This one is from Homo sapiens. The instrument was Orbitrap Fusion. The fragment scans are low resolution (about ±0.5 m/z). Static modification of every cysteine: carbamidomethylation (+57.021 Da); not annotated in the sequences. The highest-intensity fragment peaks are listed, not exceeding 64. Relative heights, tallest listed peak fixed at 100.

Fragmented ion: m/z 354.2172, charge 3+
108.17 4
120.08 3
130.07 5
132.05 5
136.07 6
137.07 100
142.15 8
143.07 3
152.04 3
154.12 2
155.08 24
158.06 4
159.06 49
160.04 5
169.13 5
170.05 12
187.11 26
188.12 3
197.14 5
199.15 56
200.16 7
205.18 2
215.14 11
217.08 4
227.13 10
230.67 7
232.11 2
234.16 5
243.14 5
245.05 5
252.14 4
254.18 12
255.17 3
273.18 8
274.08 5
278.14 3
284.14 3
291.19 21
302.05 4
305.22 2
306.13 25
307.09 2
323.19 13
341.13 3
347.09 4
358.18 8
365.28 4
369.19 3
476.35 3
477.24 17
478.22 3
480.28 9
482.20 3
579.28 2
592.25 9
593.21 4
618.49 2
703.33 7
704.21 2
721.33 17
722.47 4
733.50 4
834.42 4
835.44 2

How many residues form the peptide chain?
8 amino acid residues.

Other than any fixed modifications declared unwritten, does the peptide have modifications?
Yes, the peptide has a heavy SILAC label on K7 and a heavy SILAC label on K8.

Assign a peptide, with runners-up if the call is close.
1. ILIEDWK[+8.0142]K[+8.0142] (99%)

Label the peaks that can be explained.
y1-H2O+ = 137.07, y1+ = 155.08, Imm-W = 159.06, a2+ = 199.15, b2+ = 227.13, y2-H2O+ = 273.18, y2+ = 291.19, b3-NH3+ = 323.19, y3+ = 477.24, y3+ 13C = 478.22, y4+ = 592.25, y4+ 13C = 593.21, y5+ = 721.33, y5+ 13C = 722.47, y6+ = 834.42, y6+ 13C = 835.44

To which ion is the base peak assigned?
The ion y1-H2O+ accounts for m/z 137.07: the last residue (K), charge 1+ after loss of water.

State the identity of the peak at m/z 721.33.
You are looking at y5+ at m/z 721.33, which corresponds to the last 5 residues (EDWKK), charge 1+.

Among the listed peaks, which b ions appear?
b2.